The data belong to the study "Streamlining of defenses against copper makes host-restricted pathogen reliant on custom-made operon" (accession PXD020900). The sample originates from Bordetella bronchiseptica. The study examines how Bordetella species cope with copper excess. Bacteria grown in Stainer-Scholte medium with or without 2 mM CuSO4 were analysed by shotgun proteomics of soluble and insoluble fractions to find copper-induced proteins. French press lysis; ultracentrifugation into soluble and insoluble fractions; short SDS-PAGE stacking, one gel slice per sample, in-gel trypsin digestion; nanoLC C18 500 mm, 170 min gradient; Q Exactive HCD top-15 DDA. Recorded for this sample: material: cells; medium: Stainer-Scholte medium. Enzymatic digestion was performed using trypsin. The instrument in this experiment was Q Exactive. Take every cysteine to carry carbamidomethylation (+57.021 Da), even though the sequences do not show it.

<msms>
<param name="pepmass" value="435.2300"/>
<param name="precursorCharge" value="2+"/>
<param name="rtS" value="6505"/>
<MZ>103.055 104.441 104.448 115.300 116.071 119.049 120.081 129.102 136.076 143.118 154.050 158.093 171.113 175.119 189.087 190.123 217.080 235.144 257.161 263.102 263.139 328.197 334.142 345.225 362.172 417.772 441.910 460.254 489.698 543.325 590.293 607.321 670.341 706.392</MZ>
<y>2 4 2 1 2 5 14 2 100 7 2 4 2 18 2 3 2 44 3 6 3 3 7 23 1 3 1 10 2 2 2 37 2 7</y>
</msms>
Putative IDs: {"YVFDAVR": "99%"}
Modifications: none
Explained intensity: 89%
Bond coverage: 5 of 6
Protein's organism: Bordetella bronchiseptica
Residues whose order the peaks leave open: A5-V6
Interpreted peaks: {"120.081": "F immonium", "136.076": "Y immonium", "143.118": "int. AV-CO", "158.093": "y1-NH3", "171.113": "int. AV", "175.119": "y1", "235.144": "a2", "257.161": "y2-NH3", "263.102": "int. FD", "263.139": "b2", "328.197": "y3-NH3", "334.142": "int. FDA", "345.225": "y3", "362.172": "int. VFD", "460.254": "y4", "590.293": "y5-NH3", "607.321": "y5", "706.392": "y6"}